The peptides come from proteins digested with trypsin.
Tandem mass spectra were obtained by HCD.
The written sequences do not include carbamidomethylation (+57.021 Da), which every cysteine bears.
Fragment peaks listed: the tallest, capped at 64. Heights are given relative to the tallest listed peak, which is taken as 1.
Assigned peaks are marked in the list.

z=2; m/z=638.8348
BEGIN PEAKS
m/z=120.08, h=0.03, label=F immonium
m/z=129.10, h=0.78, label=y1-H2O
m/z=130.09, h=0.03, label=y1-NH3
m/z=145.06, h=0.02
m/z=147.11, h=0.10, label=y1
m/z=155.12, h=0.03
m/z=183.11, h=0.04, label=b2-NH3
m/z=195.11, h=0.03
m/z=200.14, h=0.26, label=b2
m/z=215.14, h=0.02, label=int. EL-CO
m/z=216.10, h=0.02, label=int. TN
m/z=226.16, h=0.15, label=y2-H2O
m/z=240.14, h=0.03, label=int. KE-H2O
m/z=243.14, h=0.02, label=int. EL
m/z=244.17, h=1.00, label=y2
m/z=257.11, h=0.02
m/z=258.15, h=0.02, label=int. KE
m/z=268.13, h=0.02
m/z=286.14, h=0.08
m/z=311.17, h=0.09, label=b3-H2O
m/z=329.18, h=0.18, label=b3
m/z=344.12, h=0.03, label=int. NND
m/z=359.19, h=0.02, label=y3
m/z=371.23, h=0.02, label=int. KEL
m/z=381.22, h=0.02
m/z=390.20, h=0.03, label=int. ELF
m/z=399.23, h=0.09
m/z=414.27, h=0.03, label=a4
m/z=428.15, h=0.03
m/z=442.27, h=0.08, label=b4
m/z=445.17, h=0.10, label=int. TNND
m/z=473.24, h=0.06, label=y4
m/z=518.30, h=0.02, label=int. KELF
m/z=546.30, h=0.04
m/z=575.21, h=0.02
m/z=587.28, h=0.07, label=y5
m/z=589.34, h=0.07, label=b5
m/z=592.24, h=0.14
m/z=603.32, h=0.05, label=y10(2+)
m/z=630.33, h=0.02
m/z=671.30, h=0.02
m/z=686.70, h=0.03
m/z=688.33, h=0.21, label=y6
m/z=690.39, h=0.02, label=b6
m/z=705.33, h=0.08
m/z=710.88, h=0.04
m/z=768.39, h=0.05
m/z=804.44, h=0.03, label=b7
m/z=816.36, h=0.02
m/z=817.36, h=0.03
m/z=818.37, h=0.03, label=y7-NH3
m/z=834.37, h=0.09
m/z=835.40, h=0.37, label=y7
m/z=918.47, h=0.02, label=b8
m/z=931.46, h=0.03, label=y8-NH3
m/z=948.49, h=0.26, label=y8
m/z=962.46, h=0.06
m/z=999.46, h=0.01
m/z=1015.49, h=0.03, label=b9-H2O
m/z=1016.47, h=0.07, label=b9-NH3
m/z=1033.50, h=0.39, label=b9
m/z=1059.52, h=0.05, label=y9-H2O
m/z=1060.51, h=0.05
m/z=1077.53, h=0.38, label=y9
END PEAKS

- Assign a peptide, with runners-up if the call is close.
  {"AKELFTNNDPK": "99%"}

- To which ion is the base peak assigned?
  Identity of m/z 244.17: y2 - the last 2 residues (PK), charge 1+.

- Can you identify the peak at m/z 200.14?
  m/z 200.14, ion b2, the first 2 residues (AK), charge 1+.